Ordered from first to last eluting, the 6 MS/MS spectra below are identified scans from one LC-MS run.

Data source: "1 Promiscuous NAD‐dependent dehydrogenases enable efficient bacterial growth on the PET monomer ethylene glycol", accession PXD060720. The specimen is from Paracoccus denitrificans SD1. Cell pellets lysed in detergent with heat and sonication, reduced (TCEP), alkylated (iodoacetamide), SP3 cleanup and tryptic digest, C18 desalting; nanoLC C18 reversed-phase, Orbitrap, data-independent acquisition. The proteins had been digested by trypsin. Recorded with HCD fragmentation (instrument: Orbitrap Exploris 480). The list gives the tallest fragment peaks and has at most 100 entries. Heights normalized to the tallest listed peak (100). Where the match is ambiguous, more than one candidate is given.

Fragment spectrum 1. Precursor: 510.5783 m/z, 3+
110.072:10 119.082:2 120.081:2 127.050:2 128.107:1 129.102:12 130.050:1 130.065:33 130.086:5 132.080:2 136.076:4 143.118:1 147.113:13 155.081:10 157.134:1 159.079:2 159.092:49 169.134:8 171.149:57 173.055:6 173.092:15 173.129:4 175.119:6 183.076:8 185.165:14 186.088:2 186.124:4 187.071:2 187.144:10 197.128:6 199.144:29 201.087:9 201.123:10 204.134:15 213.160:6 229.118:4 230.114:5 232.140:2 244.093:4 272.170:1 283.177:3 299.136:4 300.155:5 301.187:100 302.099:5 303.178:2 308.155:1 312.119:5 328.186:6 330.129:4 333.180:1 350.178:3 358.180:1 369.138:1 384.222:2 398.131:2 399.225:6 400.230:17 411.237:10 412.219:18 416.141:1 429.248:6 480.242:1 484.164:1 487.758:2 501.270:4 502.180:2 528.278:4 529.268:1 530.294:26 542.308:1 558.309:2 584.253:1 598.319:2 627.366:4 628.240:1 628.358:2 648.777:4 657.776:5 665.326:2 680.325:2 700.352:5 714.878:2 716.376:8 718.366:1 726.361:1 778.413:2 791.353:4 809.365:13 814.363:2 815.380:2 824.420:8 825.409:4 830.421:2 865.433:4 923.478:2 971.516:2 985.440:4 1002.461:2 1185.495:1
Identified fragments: 147.113 (y1), 204.134 (y2), 301.187 (y3), 429.248 (y4), 530.294 (y5), 716.376 (y6), 830.421 (y7), 1002.461 (y9), 199.144 (b2), 328.186 (b3), 399.225 (b4), 814.363 (b8), 129.102 (y1-H2O), 130.086 (y1-NH3), 186.124 (y2-H2O), 283.177 (y3-H2O), 411.237 (y4-H2O), 412.219 (y4-NH3), 350.178 (y6-NH3(2+)), 985.440 (y9-NH3), 657.776 (y12-NH3(2+)), 171.149 (a2), 155.081 (internal-PG), 173.055 (internal-GD), 173.092 (internal-EA-CO), 183.076 (internal-EA-H2O), 187.071 (internal-EG), 201.087 (internal-EA), 201.123 (internal-VE-CO), 229.118 (internal-VE), 230.114 (internal-TQ), 300.155 (internal-VEA), 302.099 (internal-EGD), 312.119 (internal-EAE-H2O), 330.129 (internal-EAE), 416.141 (internal-EGDN), 159.092 (immonium W)
Call: VVEAEGDNWTQPGK
Est. probability: 0.99
Modified residues: none
Error: -1.8 ppm
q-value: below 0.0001

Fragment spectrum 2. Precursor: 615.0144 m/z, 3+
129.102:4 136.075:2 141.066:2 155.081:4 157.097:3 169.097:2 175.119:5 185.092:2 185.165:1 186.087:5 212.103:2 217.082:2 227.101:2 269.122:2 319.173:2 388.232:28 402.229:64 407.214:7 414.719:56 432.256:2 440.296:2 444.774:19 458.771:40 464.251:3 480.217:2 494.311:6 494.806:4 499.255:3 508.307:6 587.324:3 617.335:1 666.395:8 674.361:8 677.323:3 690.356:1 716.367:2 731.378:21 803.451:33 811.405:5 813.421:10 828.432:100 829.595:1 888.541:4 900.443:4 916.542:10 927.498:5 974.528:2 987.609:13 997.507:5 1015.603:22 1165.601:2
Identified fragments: 175.119 (y1), 319.173 (y3), 432.256 (y4), 617.335 (y6), 674.361 (y7), 731.378 (y8), 828.432 (y9), 414.719 (y9(2+)), 927.498 (y10), 464.251 (y10(2+)), 440.296 (b4), 666.395 (b6), 803.451 (b7), 402.229 (b7(2+)), 916.542 (b8), 458.771 (b8(2+)), 1015.603 (b9), 508.307 (b9(2+)), 811.405 (y9-NH3), 888.541 (a8), 987.609 (a9), 155.081 (internal-PG), 186.087 (internal-GQ), 212.103 (internal-PGG), 227.101 (internal-PE), 269.122 (internal-PGGG)
Call: LGIRPEHLVPGGGQISGR
Est. probability: 0.99
Modified residues: none
Error: -0.6 ppm
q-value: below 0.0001
From protein: Carbohydrate ABC transporter ATP-binding protein, CUT1 family (Pden_2469, A1B4W2)

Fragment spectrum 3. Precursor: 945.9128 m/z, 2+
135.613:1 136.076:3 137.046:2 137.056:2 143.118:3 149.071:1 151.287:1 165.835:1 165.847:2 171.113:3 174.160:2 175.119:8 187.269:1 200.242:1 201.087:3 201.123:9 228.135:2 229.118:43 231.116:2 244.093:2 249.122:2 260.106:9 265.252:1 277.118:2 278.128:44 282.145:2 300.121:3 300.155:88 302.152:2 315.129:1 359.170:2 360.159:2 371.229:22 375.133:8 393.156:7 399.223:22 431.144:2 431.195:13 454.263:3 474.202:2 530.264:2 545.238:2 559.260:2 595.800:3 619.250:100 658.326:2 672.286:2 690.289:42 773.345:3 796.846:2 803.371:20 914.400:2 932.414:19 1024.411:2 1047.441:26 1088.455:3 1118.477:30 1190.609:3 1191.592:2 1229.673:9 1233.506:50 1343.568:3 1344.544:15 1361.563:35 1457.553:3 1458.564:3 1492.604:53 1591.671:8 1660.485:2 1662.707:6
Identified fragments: 175.119 (y1), 278.128 (y2), 393.156 (y3), 619.250 (y5), 690.289 (y6), 803.371 (y7), 932.414 (y8), 1047.441 (y9), 1118.477 (y10), 1233.506 (y11), 1361.563 (y12), 1492.604 (y13), 1591.671 (y14), 1662.707 (y15), 229.118 (b2), 300.155 (b3), 399.223 (b4), 530.264 (b5), 658.326 (b6), 773.345 (b7), 1088.455 (b10), 914.400 (y8-H2O), 1344.544 (y12-NH3), 282.145 (b3-H2O), 201.123 (a2), 371.229 (a4), 143.118 (internal-AV-CO), 171.113 (internal-AV), 201.087 (internal-EA), 231.116 (internal-VM), 244.093 (internal-QD), 260.106 (internal-MQ), 302.152 (internal-AVM), 315.129 (internal-QDA), 375.133 (internal-MQD), 431.144 (internal-DADE), 431.195 (internal-EAVM), 474.202 (internal-VMQD)
Call: VEAVMQDADELAPEDCR
Est. probability: 0.90
From protein: Peptidyl-dipeptidase Dcp, Metallo peptidase, MEROPS family M03A (Pden_1944, A1B3E3)

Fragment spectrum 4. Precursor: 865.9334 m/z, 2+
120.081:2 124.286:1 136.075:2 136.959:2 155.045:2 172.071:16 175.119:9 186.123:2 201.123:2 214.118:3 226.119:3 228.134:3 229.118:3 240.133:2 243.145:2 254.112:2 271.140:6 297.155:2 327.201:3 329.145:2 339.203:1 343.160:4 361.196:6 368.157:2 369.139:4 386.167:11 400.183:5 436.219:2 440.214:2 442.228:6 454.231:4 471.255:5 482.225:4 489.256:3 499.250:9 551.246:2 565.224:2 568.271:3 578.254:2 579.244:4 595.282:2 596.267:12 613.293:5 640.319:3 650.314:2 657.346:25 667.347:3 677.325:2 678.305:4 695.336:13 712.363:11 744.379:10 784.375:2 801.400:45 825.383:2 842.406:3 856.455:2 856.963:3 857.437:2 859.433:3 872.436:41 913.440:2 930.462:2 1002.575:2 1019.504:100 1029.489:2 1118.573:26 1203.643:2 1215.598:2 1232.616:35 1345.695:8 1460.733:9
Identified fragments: 175.119 (y1), 361.196 (y2), 489.256 (y3), 657.346 (y5), 744.379 (y6), 801.400 (y7), 872.436 (y8), 1019.504 (y9), 1118.573 (y10), 1232.616 (y11), 1345.695 (y12), 1460.733 (y13), 172.071 (b2), 271.140 (b3), 386.167 (b4), 499.250 (b5), 613.293 (b6), 712.363 (b7), 859.433 (b8), 930.462 (b9), 640.319 (y5-NH3), 784.375 (y7-NH3), 1215.598 (y11-NH3), 155.045 (b2-NH3), 254.112 (b3-NH3), 368.157 (b4-H2O), 369.139 (b4-NH3), 482.225 (b5-NH3), 595.282 (b6-H2O), 596.267 (b6-NH3), 695.336 (b7-NH3), 842.406 (b8-NH3), 913.440 (b9-NH3), 243.145 (a3), 471.255 (a5), 186.123 (internal-NV-CO), 201.123 (internal-DL-CO), 214.118 (internal-NV), 228.134 (internal-LN), 229.118 (internal-DL), 297.155 (internal-PAQ), 327.201 (internal-LNV), 329.145 (internal-NVD), 343.160 (internal-DLN), 442.228 (internal-NVDL), 120.081 (immonium F)
Call: GNVDLNVFAGSPAQWR
Est. probability: 0.99
Modified residues: none
Error: -0.8 ppm
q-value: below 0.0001
From protein: Glycoside hydrolase, family 25 (Pden_2185, A1B433)

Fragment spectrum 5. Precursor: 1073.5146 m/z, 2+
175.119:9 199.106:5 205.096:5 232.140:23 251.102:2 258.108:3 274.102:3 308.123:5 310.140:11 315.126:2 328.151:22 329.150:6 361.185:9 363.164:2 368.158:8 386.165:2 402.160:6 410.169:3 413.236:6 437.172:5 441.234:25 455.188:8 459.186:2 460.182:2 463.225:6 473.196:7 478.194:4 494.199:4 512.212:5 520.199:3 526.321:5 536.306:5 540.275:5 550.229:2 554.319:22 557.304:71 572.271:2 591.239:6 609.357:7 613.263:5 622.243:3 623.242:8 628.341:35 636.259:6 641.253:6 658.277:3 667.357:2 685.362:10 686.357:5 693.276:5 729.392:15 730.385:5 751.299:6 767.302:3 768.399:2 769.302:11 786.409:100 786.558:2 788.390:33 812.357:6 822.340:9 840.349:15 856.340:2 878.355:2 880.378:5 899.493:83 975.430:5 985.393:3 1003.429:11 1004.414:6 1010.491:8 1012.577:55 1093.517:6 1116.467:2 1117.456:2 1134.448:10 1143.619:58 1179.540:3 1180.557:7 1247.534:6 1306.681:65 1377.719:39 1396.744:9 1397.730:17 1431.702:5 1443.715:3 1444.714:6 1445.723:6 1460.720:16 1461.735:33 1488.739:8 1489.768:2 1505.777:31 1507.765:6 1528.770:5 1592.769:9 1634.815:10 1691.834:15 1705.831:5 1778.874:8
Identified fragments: 175.119 (y1), 232.140 (y2), 361.185 (y3), 557.304 (y5), 628.341 (y6), 729.392 (y7), 786.409 (y8), 899.493 (y9), 1012.577 (y10), 1143.619 (y11), 1306.681 (y12), 1377.719 (y13), 1505.777 (y14), 1634.815 (y15), 1691.834 (y16), 1778.874 (y17), 205.096 (b2), 368.158 (b3), 455.188 (b4), 512.212 (b5), 641.253 (b6), 840.349 (b8), 1134.448 (b10), 1247.534 (b11), 540.275 (y5-NH3), 768.399 (y8-H2O), 1488.739 (y14-NH3), 494.199 (b5-H2O), 623.242 (b6-H2O), 751.299 (b7-H2O), 822.340 (b8-H2O), 985.393 (b9-H2O), 613.263 (a6), 812.357 (a8), 251.102 (internal-YS), 258.108 (internal-EQ), 274.102 (internal-SGE), 308.123 (internal-GYS), 363.164 (internal-QAY), 386.165 (internal-GEQA), 402.160 (internal-SGEQ)
Call: FGYSGEQAYMILGTAPVEGR
Est. probability: 0.99
Modified residues: none
Error: -2.5 ppm
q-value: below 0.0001
From protein: Formamidase (Pden_3569, A1B7Z3)
Apparently also in the isolation window: PTEILMPALSPTM[Oxidation]EEGTLAK [z=2] - 199.106 (b2), 328.151 (b3), 441.234 (b4), 554.319 (b5), 685.362 (b6), 1460.720 (y14)

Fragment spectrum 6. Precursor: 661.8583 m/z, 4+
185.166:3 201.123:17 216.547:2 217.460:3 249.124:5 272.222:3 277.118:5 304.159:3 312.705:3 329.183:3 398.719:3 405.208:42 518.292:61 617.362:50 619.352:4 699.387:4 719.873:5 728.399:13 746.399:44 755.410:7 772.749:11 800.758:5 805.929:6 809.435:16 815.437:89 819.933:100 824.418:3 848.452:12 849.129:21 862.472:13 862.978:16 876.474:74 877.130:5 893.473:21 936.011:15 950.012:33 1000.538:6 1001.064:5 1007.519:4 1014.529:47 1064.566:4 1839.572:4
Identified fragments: 304.159 (y2), 405.208 (y3), 518.292 (y4), 617.362 (y5), 746.399 (y6), 893.473 (y7), 815.437 (y21(3+)), 848.452 (y22(3+)), 201.123 (b2), 755.410 (b14(2+)), 819.933 (b15(2+)), 876.474 (b16(2+)), 950.012 (b17(2+)), 1014.529 (b18(2+)), 728.399 (y6-H2O), 1007.519 (b9-NH3), 249.124 (internal-FE-CO), 277.118 (internal-FE)
Call: TVETPRPSRPAFLGELFEVLTER
Est. probability: 0.90
Modified residues: none
Error: +0.8 ppm
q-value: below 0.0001
From protein: Malonyl-CoA decarboxylase (Pden_1720, A1B2S3)